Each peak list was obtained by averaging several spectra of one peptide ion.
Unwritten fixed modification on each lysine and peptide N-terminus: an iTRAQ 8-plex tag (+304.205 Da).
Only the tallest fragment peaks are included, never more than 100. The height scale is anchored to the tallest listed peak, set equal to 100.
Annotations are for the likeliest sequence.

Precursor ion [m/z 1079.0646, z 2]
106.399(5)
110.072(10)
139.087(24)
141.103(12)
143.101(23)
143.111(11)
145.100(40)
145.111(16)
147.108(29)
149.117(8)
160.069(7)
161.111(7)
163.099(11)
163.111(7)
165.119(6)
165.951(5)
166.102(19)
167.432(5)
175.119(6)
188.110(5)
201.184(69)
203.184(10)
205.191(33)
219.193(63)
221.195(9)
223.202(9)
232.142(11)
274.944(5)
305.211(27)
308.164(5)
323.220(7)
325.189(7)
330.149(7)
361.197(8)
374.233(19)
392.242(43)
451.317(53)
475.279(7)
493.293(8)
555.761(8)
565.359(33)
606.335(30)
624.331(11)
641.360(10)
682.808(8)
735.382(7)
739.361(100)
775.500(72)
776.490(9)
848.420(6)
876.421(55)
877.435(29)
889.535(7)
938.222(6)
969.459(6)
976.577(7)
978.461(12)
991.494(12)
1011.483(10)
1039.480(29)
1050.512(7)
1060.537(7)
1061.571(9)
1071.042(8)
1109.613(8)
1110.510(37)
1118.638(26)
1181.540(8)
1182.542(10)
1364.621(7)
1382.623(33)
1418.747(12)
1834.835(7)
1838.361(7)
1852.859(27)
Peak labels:
mz,ion
451.317,y1 +K
565.359,y2 +N
775.500,y4 +PL
889.535,y5 +N
976.577,y6 +S
1118.638,y8 +AA
641.360,y9++ +Y
1418.747,y10 +H
392.242,b1 +S
493.293,b2 +T
624.331,b3 +M
739.361,b4 +D
876.421,b5 +H
1039.480,b6 +Y
1110.510,b7 +A
555.761,b7++
1181.540,b8 +A
1382.623,b10 +SN
475.279,b2-H2O
606.335,b3-H2O
1364.621,b10-H2O
682.808,b10-H2O++
848.420,a5
1011.483,a6
325.189,int(NPL)
110.072,immonium H
305.211,intact tag
776.490,y4 isotope
877.435,b5 isotope
1182.542,b8 isotope
Rank 1: STMDHYAASNPLNK
ID confidence: 0.99
Competing matches: none found
Elemental formula: C79[13C]14H149N25[15N]2O29S; Theoretical neutral mass: 2156.1146 Da; Intensity explained: 53%; Source protein: Cytochrome bd-I ubiquinol oxidase subunit 2 (cydB, P0ABK2)

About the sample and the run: The analysed material came from Escherichia coli. The fragments were produced by HCD.